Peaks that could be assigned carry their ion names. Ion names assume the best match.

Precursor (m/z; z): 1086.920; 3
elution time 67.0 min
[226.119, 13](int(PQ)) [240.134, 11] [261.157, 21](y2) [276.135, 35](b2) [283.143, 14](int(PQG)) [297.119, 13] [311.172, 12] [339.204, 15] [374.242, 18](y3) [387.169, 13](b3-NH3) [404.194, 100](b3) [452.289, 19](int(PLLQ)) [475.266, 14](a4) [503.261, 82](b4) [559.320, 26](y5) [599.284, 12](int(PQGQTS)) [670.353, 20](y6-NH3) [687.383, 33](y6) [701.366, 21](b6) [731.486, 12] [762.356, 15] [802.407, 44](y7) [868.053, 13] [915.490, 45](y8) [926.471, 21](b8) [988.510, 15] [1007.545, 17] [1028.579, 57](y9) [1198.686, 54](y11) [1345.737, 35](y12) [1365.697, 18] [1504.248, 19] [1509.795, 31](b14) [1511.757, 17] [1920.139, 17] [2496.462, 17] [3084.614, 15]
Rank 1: FQQVPTPQGQTSPLLQYFGILLDQGQLNK
P(correct): 99%
Close rivals: n/a
Explained intensity: 76%; Backbone bonds with an ion: 15 of 28; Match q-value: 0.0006; Protein match: Clathrin (V9TLV5); Measured neutral mass: 3257.738 Da

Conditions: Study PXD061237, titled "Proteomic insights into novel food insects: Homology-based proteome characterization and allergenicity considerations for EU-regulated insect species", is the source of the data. Recorded for this sample: material: dried whole insect powder. Enzyme used for proteolysis: trypsin. MS used: Q Exactive HF.